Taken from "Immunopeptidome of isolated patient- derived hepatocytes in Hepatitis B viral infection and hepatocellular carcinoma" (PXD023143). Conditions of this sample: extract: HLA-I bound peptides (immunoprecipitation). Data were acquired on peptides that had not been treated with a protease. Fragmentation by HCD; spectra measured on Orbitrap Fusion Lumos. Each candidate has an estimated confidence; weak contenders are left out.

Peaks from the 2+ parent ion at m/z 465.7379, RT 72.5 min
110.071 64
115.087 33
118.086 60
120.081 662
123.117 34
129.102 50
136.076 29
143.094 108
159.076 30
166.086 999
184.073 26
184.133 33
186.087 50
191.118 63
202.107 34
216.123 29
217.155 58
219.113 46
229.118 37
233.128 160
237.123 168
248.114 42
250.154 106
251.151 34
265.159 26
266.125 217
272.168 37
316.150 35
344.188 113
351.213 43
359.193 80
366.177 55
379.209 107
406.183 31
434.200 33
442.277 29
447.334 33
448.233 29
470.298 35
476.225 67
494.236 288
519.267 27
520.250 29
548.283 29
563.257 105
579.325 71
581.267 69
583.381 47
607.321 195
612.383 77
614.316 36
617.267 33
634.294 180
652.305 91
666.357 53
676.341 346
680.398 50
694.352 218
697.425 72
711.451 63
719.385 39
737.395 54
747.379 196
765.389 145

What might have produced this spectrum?
GAHLDLSAF [almost certain, 99%]

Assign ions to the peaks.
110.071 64 imm. H
115.087 33 ?
118.086 60 ?
120.081 662 imm. F
123.117 34 ?
129.102 50 ?
136.076 29 ?
143.094 108 ?
159.076 30 internal SA
166.086 999 y1
184.073 26 ?
184.133 33 ?
186.087 50 ?
191.118 63 ?
202.107 34 ?
216.123 29 ?
217.155 58 ?
219.113 46 y2-H2O
229.118 37 internal LD
233.128 160 ?
237.123 168 y2
248.114 42 b3-H2O
250.154 106 ?
251.151 34 internal HL
265.159 26 ?
266.125 217 b3
272.168 37 ?
316.150 35 internal DLS
344.188 113 ?
351.213 43 a4
359.193 80 ?
366.177 55 internal HLD
379.209 107 b4
406.183 31 ?
434.200 33 ?
442.277 29 ?
447.334 33 ?
448.233 29 ?
470.298 35 ?
476.225 67 b5-H2O
494.236 288 b5
519.267 27 ?
520.250 29 ?
548.283 29 ?
563.257 105 ?
579.325 71 a6
581.267 69 ?
583.381 47 ?
607.321 195 b6
612.383 77 ?
614.316 36 ?
617.267 33 ?
634.294 180 ?
652.305 91 ?
666.357 53 a7
676.341 346 b7-H2O
680.398 50 ?
694.352 218 b7
697.425 72 ?
711.451 63 ?
719.385 39 ?
737.395 54 a8
747.379 196 b8-H2O
765.389 145 b8

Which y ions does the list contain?
y1 and y2.

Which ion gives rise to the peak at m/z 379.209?
You are looking at b4 at m/z 379.209, which corresponds to the first 4 residues (GAHL), charge 1+.

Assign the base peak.
The ion y1 accounts for m/z 166.086: the last residue (F), charge 1+.